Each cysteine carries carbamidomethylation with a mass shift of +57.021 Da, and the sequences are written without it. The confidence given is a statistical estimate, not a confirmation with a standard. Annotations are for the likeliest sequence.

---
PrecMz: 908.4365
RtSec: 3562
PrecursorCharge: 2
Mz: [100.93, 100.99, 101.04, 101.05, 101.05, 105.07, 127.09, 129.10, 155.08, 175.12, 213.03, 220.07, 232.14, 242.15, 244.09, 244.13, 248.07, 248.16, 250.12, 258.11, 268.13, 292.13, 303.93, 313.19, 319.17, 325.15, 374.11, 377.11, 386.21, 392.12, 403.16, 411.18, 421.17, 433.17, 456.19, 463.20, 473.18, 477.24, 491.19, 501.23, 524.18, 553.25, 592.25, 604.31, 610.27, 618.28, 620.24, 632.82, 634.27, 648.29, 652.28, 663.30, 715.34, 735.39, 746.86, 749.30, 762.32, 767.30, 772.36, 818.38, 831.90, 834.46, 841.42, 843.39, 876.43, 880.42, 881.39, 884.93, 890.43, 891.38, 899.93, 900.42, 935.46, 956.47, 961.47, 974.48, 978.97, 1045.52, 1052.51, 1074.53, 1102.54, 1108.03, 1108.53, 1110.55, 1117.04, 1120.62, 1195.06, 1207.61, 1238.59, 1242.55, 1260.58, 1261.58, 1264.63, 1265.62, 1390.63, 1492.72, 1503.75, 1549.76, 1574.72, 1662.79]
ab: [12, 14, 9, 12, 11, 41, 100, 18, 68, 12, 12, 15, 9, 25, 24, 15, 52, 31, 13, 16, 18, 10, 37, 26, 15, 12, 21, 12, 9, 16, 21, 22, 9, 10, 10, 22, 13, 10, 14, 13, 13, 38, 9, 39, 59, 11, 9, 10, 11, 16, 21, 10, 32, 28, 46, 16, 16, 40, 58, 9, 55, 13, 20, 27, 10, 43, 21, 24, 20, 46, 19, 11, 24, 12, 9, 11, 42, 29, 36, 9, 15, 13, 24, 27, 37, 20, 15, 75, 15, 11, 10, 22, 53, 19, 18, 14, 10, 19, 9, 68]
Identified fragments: 175.12 (y1), 961.47 (y8), 1261.58 (y11), 1390.63 (y12), 1574.72 (y14), 242.15 (b2), 313.19 (b3), 956.47 (b9), 386.21 (y3-NH3), 843.39 (y7-NH3), 899.93 (precursor-NH3^2)
Candidate sequences:
#1 LQALEGENTEAQELN[+0.9840]R | 45%
#2 another sequence or form | 55%
Neutral mass: 1814.858 Da

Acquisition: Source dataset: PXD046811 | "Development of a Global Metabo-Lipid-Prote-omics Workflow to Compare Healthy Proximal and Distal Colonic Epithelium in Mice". The biological material was derived from Mus musculus. The sample: genotype: wild type; health: healthy. Protein digestion was performed with trypsin. MS/MS on Q Exactive HF-X, fragmentation by HCD.